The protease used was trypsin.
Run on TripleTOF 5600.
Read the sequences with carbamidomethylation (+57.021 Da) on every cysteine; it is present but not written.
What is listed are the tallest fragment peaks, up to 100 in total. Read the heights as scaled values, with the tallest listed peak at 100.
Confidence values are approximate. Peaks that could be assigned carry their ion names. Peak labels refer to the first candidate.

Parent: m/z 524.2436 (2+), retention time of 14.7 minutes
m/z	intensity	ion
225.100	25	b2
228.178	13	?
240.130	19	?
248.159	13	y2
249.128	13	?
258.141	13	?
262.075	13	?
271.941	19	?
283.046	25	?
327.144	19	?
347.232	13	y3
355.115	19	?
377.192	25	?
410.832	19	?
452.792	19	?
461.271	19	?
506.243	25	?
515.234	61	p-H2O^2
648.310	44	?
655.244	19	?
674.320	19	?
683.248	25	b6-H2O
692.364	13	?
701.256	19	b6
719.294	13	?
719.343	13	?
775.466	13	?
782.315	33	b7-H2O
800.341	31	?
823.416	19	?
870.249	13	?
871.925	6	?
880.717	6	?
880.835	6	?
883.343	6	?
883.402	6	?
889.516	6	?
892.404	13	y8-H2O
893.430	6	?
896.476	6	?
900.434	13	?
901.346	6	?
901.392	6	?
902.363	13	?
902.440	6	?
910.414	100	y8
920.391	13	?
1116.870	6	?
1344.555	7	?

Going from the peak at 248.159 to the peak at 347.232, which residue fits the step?
Gap of 99.073 observed, consistent with residue mass 99.068 for valine (V).

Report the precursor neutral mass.
1046.473 Da, from (m/z − 1.00728) × 2.

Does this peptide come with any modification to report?
No, there is none to report.

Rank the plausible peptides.
* HSMDTEVTK (95%)

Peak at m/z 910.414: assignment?
m/z 910.414 is due to y8, that is, the last 8 residues (SMDTEVTK), charge 1+.